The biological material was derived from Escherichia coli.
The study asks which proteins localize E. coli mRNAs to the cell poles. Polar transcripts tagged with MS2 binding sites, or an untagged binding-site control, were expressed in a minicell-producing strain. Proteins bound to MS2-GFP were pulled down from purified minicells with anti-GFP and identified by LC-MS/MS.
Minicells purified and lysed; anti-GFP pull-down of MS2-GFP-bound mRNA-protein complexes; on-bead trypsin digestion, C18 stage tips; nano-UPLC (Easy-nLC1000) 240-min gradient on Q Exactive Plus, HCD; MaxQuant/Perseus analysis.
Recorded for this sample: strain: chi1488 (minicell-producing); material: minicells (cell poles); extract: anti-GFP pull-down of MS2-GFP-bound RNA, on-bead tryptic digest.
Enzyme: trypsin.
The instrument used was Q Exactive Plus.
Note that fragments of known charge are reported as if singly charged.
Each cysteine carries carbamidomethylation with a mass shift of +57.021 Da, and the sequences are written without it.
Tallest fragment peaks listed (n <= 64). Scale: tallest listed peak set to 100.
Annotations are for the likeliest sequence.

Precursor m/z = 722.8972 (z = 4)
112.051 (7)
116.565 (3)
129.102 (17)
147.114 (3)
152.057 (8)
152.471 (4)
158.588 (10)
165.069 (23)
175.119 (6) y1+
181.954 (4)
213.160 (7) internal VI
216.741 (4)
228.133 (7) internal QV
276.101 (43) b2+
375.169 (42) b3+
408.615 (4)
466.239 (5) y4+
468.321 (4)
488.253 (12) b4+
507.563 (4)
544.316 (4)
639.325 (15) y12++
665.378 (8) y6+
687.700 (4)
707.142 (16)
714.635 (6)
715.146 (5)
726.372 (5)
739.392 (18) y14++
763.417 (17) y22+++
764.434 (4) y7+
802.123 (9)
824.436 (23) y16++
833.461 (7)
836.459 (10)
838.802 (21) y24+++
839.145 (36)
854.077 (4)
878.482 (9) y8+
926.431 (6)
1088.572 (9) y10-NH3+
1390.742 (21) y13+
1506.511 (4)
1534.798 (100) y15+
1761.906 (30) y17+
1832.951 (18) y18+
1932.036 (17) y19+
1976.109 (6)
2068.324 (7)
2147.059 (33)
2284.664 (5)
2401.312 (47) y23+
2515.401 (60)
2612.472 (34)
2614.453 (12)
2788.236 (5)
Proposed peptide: M(+15.99)QVILLDKVANLGSLGDQVNVKAGYAR
Confidence: 0.99
Molecular formula: C126H214N36O39S; Precursor error: +0.3 ppm; Matched intensity: 56%; Backbone bonds with an ion: 17 of 26; Measured neutral mass: 2887.560 Da; Order not shown by the fragments: M1-Q2, L6-K8, G16-V19, K22-A23, G24-A26